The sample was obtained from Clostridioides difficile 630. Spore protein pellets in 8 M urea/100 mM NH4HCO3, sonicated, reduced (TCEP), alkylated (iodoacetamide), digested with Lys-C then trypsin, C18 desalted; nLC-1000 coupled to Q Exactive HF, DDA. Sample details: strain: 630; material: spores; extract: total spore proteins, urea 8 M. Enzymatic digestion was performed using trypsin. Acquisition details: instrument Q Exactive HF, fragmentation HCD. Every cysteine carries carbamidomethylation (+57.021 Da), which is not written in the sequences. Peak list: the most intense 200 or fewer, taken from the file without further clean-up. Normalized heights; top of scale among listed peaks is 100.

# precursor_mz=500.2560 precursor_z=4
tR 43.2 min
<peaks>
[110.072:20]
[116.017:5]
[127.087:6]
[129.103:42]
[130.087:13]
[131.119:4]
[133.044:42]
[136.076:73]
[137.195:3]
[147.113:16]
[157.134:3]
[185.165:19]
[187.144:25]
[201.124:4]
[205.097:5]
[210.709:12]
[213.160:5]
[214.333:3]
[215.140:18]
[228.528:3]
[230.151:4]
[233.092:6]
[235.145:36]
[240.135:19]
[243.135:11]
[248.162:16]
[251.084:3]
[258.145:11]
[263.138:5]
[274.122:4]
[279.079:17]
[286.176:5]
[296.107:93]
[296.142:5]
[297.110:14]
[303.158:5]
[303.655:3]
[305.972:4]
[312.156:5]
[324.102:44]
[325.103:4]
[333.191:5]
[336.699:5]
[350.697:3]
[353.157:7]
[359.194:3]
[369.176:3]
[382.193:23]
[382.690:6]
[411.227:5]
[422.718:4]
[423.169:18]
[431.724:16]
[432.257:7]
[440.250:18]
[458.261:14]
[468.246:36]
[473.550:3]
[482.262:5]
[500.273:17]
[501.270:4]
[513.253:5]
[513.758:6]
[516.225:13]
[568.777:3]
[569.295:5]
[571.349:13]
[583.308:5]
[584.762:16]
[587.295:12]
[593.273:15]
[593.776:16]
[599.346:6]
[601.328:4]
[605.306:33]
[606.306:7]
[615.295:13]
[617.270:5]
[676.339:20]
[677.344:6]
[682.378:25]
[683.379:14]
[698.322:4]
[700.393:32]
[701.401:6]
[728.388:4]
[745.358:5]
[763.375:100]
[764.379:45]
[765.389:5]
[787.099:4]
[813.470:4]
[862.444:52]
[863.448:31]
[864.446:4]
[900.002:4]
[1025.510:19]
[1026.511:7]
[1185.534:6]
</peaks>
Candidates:
  LEKEVTICYVSAHGYTK (99%)
Mods: only the fixed ones; Formula: C89H140N22O28S; Calculated monoisotopic mass: 1996.9928 Da; Intensity explained: 80%; Backbone bonds with an ion: 13 of 16; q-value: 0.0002; Species: Clostridioides difficile; Residues the ladder does not order: L1-E2, K3-V5
Peak labels:
m/z 763.375: y7
m/z 296.107: internal CY-CO
m/z 136.076: Imm-Y
m/z 862.444: y8
m/z 764.379: y7 M+1
m/z 324.102: internal CY
m/z 129.103: y1-H2O
m/z 133.044: Imm-C(cam)
m/z 235.145: internal YV-CO
m/z 468.246: y4
m/z 605.306: y5
m/z 700.393: b6
m/z 863.448: y8 M+1
m/z 682.378: b6-H2O
m/z 382.193: y7^2
m/z 110.072: Imm-H
m/z 676.339: y6
m/z 240.135: internal EK-H2O
m/z 1025.510: y9
m/z 423.169: internal CYV
m/z 215.140: a2
m/z 431.724: y8^2
m/z 584.762: y10-NH3^2
m/z 593.776: y10^2 M+1
m/z 248.162: y2
m/z 147.113: y1
m/z 593.273: y10^2
m/z 297.110: internal CY-CO M+1
m/z 458.261: internal KEVT
m/z 683.379: b6-H2O M+1
m/z 130.087: y1-NH3
m/z 571.349: a5
m/z 587.295: y5-H2O
m/z 258.145: internal EK
m/z 243.135: b2
m/z 353.157: internal SAHG
m/z 606.306: y5 M+1
m/z 1026.511: y9 M+1
m/z 677.344: y6 M+1
m/z 1185.534: y10
m/z 599.346: b5
m/z 701.401: b6 M+1
m/z 513.758: y9^2 M+1
m/z 482.262: b4-H2O
m/z 745.358: y7-H2O
m/z 513.253: y9^2
m/z 303.158: y5^2
m/z 411.227: y3
m/z 263.138: internal YV
m/z 230.151: y2-H2O
m/z 274.122: internal IC
m/z 201.124: internal VT
m/z 864.446: y8 M+2
m/z 813.470: b7
m/z 422.718: y8-H2O^2
m/z 325.103: internal CY M+1
m/z 568.777: b9^2
m/z 350.697: b6^2